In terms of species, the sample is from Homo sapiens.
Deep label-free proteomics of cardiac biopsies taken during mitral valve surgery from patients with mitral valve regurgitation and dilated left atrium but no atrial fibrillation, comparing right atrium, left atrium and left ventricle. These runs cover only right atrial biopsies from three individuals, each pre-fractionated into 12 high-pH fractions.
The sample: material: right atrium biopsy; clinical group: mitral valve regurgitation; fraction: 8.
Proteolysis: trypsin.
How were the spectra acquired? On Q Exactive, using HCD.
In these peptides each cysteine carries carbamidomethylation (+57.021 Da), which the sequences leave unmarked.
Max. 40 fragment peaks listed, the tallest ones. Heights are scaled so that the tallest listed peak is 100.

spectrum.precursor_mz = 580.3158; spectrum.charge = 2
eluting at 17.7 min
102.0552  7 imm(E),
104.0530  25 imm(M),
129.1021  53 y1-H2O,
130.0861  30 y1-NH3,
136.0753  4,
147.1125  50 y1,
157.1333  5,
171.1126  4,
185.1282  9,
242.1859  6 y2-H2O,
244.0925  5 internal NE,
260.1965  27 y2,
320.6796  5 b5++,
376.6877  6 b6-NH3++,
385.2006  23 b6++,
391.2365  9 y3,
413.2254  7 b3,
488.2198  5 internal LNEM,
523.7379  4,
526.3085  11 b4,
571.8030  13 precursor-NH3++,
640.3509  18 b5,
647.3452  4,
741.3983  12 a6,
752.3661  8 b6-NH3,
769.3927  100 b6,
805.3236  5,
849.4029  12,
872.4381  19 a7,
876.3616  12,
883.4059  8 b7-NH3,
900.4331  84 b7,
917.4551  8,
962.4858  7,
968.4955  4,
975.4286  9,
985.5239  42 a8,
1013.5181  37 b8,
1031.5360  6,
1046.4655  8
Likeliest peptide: RQQLNEMLK
ID confidence: 0.99
Modified residues: none | Precursor error: -0.8 ppm | Bonds covered: 6 of 8 | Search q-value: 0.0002 | Protein match: Dystrophin (DMD, P11532) | Protein positions: 2572-2580 | Species: Homo sapiens | Measured neutral mass: 1158.617 Da | Order not shown by the fragments: R1-Q3